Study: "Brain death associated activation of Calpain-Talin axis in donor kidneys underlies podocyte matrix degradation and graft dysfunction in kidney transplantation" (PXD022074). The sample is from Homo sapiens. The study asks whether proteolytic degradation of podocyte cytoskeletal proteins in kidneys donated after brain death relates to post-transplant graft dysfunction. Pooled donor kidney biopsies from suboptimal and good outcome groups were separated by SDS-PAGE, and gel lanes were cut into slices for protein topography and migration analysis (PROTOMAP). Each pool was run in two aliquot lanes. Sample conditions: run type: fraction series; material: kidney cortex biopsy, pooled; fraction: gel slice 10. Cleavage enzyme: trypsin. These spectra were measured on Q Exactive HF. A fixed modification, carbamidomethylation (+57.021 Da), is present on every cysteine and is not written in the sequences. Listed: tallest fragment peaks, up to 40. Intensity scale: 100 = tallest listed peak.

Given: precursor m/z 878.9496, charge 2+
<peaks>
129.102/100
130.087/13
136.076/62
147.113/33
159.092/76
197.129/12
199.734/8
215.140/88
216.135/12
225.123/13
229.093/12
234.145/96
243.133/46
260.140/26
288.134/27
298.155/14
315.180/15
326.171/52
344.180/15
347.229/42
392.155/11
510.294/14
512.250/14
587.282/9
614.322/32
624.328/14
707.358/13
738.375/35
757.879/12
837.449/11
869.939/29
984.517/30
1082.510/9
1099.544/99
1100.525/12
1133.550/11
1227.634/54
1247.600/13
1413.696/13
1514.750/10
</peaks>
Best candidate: EITWKDFVNNYLSK (confidence 99%)
Calculated mass: 1755.8832 Da | Error: +0.8 ppm | Explained intensity: 95% | Bonds covered: 12 of 13 | Protein's organism: Homo sapiens | Neutral mass: 1755.885 Da | Residues the ladder does not order: E1-I2
Annotated peaks:
<peaks>
129.102/100 "y1-H2O"
130.087/13 "y1-NH3"
136.076/62 "Imm-Y"
147.113/33 "y1"
159.092/76 "Imm-W"
197.129/12 "?"
199.734/8 "?"
215.140/88 "a2"
216.135/12 "y2-H2O"
225.123/13 "b2-H2O"
229.093/12 "internal NN"
234.145/96 "y2"
243.133/46 "b2"
260.140/26 "internal TW-CO"
288.134/27 "internal TW"
298.155/14 "?"
315.180/15 "internal WK"
326.171/52 "b3-H2O"
344.180/15 "b3"
347.229/42 "y3"
392.155/11 "internal NNY"
510.294/14 "y4"
512.250/14 "b4-H2O"
587.282/9 "?"
614.322/32 "y10++"
624.328/14 "y5"
707.358/13 "y11++"
738.375/35 "y6"
757.879/12 "y12++"
837.449/11 "y7"
869.939/29 "prec-H2O++"
984.517/30 "y8"
1082.510/9 "y9-NH3"
1099.544/99 "y9"
1100.525/12 "?"
1133.550/11 "b9"
1227.634/54 "y10"
1247.600/13 "b10"
1413.696/13 "y11"
1514.750/10 "y12"
</peaks>